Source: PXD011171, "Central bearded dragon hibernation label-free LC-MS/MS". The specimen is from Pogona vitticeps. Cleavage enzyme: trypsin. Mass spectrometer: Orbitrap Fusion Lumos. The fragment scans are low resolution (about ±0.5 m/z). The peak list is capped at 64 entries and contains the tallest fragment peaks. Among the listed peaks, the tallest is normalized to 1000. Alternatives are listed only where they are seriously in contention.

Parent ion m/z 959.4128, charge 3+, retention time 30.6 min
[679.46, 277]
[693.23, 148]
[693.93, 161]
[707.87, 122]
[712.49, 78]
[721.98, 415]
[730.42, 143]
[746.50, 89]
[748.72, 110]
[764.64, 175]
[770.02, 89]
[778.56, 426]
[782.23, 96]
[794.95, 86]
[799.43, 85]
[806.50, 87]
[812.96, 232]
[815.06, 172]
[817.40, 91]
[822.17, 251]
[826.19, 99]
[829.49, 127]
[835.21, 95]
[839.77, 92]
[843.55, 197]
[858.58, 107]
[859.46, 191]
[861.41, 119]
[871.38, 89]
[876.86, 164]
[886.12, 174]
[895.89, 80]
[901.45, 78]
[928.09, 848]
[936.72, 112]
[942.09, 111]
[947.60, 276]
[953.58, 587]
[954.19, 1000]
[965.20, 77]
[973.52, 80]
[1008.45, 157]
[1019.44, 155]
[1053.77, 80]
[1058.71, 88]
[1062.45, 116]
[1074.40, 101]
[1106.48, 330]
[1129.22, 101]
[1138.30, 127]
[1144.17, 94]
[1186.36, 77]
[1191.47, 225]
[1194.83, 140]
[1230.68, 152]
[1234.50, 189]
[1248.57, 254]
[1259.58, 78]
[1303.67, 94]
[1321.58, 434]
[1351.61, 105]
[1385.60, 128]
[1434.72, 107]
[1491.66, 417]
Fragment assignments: 730.42 (y7), 859.46 (y8 +E), 1019.44 (y9 +C[+57.0215]), 1106.48 (y10 +S), 1234.50 (y11 +Q), 1321.58 (y12 +S), 1434.72 (y13 +L), 1491.66 (y14 +G), 746.50 (y14^2), 815.06 (y15^2 +H), 843.55 (y16^2 +G), 936.72 (y18^2 +GE), 965.20 (y19^2 +G), 1008.45 (y20^2 +S), 861.41 (b8), 1062.45 (b11 +SGG), 1191.47 (b12 +E), 1248.57 (b13 +G), 1385.60 (b14 +H), 693.23 (b14^2), 721.98 (b15^2 +G), 778.56 (b16^2 +L), 822.17 (b17^2 +S), 886.12 (b18^2 +Q), 1074.40 (b21^2 +SC[+57.0215]E), 1138.30 (b22^2 +Q), 1230.68 (b24^2 +NA), 712.49 (y7-H2O), 876.86 (b18-H2O^2), 1351.61 (y26^2 or b27^2), 953.58 (precursor-H2O^3)
Best match: SSESGRQESGGEGHGLSQSC[+57.0215]EQNAGGQR [99%]
Mass error: +1.0 ppm; Matched intensity: 54%; Bond coverage: 16 of 27; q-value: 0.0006; From protein: LIM domain-containing protein 1 (LIMD1, A0A6J0UHL6); Location: 255-282; Precursor neutral mass: 2875.217 Da; Stretches of unproven order: S1-E8, N23-A24, G25-R28